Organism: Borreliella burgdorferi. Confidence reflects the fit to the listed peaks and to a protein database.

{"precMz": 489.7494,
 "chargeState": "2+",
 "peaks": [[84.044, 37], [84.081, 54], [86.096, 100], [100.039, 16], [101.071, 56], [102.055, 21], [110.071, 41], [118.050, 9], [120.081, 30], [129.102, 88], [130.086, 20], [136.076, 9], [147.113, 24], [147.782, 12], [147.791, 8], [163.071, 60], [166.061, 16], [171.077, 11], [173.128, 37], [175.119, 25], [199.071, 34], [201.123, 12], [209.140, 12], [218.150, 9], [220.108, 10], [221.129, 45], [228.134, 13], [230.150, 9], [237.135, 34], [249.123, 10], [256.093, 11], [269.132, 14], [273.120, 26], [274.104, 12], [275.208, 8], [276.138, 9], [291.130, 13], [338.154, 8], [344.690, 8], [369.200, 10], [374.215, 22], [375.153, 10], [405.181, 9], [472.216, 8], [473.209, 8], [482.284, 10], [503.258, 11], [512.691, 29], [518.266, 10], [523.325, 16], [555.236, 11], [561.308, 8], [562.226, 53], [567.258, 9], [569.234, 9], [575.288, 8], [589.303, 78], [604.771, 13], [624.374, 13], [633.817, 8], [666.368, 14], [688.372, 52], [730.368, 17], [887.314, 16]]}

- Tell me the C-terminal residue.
  Glycine (G)

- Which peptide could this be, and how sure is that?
  M(ox)KELAVQSG [near certain, 99%]

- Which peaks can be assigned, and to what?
  163.071,y2 +SG
291.130,y3 +Q
276.138,b2 +M(ox)K
405.181,b3 +E
518.266,b4 +L
589.303,b5 +A
688.372,b6 +V
344.690,b6++
273.120,y3-H2O
274.104,y3-NH3
624.374,b6-CH4SO
561.308,a5
84.044,immonium E-H2O
84.081,immonium K-NH3
86.096,immonium L/I
101.071,immonium Q
102.055,immonium E

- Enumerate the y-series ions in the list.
  y2 and y3.